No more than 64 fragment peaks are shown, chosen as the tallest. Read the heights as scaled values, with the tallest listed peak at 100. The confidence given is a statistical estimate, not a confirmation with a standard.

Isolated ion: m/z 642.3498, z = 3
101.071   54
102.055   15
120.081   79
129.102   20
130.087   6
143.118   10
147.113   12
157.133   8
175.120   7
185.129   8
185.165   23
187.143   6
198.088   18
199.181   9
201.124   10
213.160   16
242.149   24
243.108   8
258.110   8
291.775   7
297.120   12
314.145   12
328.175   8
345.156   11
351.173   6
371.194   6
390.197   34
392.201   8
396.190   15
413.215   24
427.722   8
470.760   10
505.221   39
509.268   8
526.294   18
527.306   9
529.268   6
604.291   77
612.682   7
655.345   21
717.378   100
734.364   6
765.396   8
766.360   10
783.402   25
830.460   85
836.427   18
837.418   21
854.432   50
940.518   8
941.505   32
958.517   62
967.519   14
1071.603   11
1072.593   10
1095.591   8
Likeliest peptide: QNAVLEQALQLLVDGGEK
Certainty: 0.99
Mass error: +0.5 ppm
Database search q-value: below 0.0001
Neutral mass: 1924.028 Da
Order not shown by the fragments: Q1-N2, G15-E17
What each peak is:
- a1, 101.07
- immonium E, 102.06
- y1-H2O, 129.10
- y1-NH3, 130.09
- y1, 147.11
- int(AL-CO), 157.13
- int(AL), 185.13
- int(VL-CO), 185.17
- int(VL), 213.16
- int(LQ), 242.15
- b2, 243.11
- int(EQ), 258.11
- b3-NH3, 297.12
- b3, 314.15
- int(LEQ), 371.19
- y4, 390.20
- b4-NH3, 396.19
- b4, 413.22
- y9-H2O^2+, 470.76
- y5, 505.22
- b5-NH3, 509.27
- b5, 526.29
- y10-H2O^2+, 527.31
- y6, 604.29
- b6, 655.35
- y7, 717.38
- b7-H2O, 765.40
- b7-NH3, 766.36
- b7, 783.40
- y8, 830.46
- b8-H2O, 836.43
- b8-NH3, 837.42
- b8, 854.43
- y9-H2O, 940.52
- y9-NH3, 941.51
- y9, 958.52
- b9, 967.52
- y10, 1071.60
- b10, 1095.59

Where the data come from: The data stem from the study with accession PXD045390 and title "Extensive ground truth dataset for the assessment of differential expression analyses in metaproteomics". The peptides come from proteins digested with trypsin. Spectra were acquired by HCD fragmentation; the instrument was Orbitrap Exploris 480.